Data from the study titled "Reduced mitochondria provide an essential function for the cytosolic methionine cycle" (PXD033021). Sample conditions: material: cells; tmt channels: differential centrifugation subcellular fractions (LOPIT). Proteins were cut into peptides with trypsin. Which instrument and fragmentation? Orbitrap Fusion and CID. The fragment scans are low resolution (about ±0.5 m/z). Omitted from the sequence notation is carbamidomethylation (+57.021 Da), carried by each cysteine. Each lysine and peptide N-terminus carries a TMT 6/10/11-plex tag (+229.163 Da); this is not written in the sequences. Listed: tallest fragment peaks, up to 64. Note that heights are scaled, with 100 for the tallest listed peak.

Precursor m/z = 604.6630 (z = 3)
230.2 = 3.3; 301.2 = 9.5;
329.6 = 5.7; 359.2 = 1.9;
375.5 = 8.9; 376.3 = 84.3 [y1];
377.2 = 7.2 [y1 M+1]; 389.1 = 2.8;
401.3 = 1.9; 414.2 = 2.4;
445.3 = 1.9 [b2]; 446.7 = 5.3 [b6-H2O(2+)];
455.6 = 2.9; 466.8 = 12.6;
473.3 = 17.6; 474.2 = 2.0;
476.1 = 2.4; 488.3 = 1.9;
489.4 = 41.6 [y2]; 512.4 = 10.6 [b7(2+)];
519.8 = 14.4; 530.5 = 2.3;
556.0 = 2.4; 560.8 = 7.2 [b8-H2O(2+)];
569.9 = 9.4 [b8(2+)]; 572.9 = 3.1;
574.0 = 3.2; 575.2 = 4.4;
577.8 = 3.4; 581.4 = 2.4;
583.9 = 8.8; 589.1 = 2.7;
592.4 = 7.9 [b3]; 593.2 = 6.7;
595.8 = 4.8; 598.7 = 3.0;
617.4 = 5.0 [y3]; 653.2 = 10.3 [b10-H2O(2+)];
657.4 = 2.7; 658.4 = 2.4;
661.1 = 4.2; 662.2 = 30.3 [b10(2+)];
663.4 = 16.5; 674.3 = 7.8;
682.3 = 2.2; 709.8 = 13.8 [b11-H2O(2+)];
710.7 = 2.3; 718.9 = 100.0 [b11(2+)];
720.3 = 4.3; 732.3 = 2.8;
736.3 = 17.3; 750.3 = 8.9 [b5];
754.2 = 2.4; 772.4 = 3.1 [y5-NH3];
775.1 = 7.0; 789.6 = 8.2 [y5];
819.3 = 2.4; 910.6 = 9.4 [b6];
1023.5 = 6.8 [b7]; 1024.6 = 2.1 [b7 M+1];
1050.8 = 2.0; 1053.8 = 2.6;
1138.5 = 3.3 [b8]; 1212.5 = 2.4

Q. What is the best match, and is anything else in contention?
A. NTFASCLDGQIK 0.99

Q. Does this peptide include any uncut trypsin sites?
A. Missed cleavages: none.